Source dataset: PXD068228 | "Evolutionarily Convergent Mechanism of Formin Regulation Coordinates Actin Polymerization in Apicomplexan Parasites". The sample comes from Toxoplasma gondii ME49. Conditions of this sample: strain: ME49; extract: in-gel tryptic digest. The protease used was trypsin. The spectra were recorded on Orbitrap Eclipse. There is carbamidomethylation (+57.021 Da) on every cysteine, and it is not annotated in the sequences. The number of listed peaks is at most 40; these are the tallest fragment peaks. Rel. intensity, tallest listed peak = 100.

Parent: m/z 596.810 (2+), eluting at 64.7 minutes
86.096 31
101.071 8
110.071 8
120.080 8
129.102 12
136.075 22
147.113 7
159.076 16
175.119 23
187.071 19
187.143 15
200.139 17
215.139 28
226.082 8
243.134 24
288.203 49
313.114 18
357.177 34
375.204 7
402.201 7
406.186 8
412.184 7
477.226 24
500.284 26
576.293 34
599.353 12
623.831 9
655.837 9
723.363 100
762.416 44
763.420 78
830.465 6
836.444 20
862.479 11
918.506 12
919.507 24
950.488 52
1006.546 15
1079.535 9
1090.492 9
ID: LENIFVAACR (prob. 99%)
PTMs: only the fixed ones; Share of listed intensity explained: 46%; Protein match: Tetratricopeptide repeat-containing protein (TGME49_287480, S8GH21); Species: Toxoplasma gondii
What each peak is:
  86.10 imm L/I
  120.08 imm F
  175.12 y1
  215.14 a2
  243.13 b2
  357.18 b3
  375.20 int. NIF
  406.19 y3
  477.23 y4
  576.29 y5
  723.36 y6
  836.44 y7
  950.49 y8
  1079.54 y9
Further peaks fit a co-eluting peptide: DASGVYVPDLR (2+, m/z 596.31): b2 187.07, y2 288.20, y4 500.28, y5 599.35, y6 762.42, y8 918.51